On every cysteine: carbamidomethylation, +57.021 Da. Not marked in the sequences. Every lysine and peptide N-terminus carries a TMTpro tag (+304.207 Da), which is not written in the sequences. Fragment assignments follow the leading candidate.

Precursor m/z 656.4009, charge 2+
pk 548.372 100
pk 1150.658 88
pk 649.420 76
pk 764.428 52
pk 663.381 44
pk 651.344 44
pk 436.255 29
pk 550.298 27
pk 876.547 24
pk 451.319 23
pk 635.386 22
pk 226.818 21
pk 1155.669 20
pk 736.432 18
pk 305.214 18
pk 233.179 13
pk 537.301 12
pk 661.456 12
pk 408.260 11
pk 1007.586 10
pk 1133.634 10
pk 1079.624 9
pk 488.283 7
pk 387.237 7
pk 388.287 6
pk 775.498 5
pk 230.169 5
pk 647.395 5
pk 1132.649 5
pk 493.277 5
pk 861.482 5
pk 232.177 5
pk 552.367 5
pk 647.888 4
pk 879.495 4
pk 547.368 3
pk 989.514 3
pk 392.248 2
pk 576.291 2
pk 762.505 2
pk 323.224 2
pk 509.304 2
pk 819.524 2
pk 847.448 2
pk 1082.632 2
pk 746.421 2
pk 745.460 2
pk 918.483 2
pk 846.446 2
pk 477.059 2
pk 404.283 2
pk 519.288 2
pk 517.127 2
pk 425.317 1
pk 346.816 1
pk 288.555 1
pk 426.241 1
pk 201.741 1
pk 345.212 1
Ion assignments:
- y1 +K, 451.319
- y2 +T, 552.367
- y3 +P, 649.420
- y4 +I, 762.505
- y5 +G, 819.524
- y6 +G, 876.547
- b1 +M, 436.255
- b2 +G, 493.277
- b3 +G, 550.298
- b4 +I, 663.381
- b6 +PT, 861.482
- a1, 408.260
- a4, 635.386
- prec-H2O²⁺, 647.395
- prec-NH3²⁺, 647.888
- intact tag, 305.214
Hits:
#1 MGGIPTK | 99%
Modified residues: only the fixed ones; Molecular formula: C46[13C]14H104N10[15N]4O15S; Bond coverage: 6 of 6; Precursor neutral mass: 1310.787 Da; Order not shown by the fragments: none

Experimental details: Proteolytic enzyme: trypsin. What were the spectra measured on? Orbitrap Fusion Lumos.